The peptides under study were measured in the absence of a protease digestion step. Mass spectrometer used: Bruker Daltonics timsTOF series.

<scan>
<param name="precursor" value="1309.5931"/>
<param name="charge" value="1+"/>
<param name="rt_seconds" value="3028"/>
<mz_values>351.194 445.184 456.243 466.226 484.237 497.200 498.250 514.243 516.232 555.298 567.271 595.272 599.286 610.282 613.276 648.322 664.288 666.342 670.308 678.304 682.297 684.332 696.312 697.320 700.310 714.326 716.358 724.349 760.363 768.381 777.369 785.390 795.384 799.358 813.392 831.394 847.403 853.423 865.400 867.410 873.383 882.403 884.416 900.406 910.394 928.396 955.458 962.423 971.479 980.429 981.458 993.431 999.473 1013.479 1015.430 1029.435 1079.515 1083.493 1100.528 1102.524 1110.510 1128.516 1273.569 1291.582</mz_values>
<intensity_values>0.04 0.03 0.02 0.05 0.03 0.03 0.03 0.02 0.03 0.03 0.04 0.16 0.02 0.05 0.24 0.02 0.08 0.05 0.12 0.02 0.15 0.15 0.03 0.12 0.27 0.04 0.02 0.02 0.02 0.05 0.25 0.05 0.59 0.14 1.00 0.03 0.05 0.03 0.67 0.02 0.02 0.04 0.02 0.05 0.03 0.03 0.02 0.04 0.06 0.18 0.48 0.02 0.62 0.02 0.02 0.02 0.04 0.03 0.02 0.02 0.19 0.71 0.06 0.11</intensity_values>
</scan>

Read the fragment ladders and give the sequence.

Neutral mass 1308.586 Da (precursor m/z 1309.5931, 1+).

y series, reading in from the C-terminus, initial value water plus a proton (19.018):
y ion 497.200: +478.182 = a gap, not read here
y ion 610.282: +113.082 = L/I
y ion 697.320: +87.038 = S
y ion 865.400: +168.080 = a gap that could be A + P
y ion 980.429: +115.029 = D
y ion 1079.515: +99.086 = V
The gap from the last y ion to the whole peptide (MH+) is 230.08, which corresponds to a gap that could be E + T

Series: b; read from: N-terminus; start: a proton (1.007):
b ion 445.184: +444.177 = a gap, not read here
b ion 613.276: +168.092 = a gap that could be A + P
b ion 700.310: +87.034 = S
b ion 813.392: +113.082 = L/I
b ion 999.473: +186.081 = W
b ion 1128.516: +129.043 = E
What remains between the final b ion and the whole peptide (MH+, less water)? 163.07 = Y

Combined: <gap 230.08>VD<gap 168.092>SLWEY. These steps give only the mass of each gap. I and L are not distinguished.

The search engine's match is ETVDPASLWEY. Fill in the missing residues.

Gap 230.08 -> ET (230.090)
Gap 168.092 -> PA (168.090)
Peptide mass: 1308.587 Da (calculated).

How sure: confident
Peak assignments:
b4 445.184
y3 497.200
b6-H2O 595.272
y4 610.282
b6 613.276
b7-H2O 682.297
internal PASLWE 684.332
y5 697.320
b7 700.310
a8 785.390
b8-H2O 795.384
b8 813.392
y7-H2O 847.403
y7 865.400
y8-H2O 962.423
a9 971.479
y8 980.429
b9-H2O 981.458
b9 999.473
y9 1079.515
a10 1100.528
b10-H2O 1110.510
b10 1128.516
prec-H2O 1291.582